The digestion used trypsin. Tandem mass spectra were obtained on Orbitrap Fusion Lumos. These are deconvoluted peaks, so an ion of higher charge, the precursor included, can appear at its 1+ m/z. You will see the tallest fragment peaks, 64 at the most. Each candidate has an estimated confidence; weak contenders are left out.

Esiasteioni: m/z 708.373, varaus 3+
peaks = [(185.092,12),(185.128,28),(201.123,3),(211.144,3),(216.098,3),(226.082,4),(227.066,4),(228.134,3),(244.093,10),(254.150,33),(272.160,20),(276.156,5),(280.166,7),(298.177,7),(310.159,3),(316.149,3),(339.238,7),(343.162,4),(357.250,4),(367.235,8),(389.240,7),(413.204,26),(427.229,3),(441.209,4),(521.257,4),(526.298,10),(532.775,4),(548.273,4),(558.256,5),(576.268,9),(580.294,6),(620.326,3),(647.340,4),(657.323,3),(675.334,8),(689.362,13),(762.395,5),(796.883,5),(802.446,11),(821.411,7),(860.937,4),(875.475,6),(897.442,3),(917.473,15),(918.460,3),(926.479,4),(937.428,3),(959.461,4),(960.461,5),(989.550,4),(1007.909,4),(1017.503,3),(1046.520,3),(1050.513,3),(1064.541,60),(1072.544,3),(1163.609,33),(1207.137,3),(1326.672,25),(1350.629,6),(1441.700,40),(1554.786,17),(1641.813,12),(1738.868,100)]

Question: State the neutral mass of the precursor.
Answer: Applying (m/z − 1.00728) × 3 yields 2122.097 Da.

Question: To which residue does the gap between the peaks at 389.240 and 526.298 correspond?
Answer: The gap is 137.058, which matches histidine (H), residue mass 137.059.

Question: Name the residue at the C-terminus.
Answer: Lysine (K)

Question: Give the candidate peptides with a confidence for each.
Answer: IASLPSLDYVFDIYHLEK, 99%

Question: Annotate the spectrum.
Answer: int. PS (185.092), b2 (185.128), int. SL (201.123), int. LP (211.144), b3-H2O (254.150), b3 (272.160), y2 (276.156), int. SLP-H2O (280.166), int. SLP (298.177), int. SLD (316.149), b4-H2O (367.235), y3 (389.240), int. PSLD (413.204), y4 (526.298), y8^2+ (532.775), int. PSLDY (576.268), int. PSLDYV (675.334), y5 (689.362), y6 (802.446), y13^2+ (821.411), y14-H2O^2+ (860.937), y7 (917.473), y15^2+ (926.479), y8 (1064.541), y9 (1163.609), y10 (1326.672), y11 (1441.700), y12 (1554.786), y13 (1641.813), y14 (1738.868)

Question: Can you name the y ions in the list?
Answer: y2, y3, y4, y5, y6, y7, y8, y9, y10, y11, y12, y13, y14 and y15.

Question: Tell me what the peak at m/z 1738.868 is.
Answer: For m/z 1738.868, the assignment is y14: the last 14 residues (PSLDYVFDIYHLEK), charge 1+.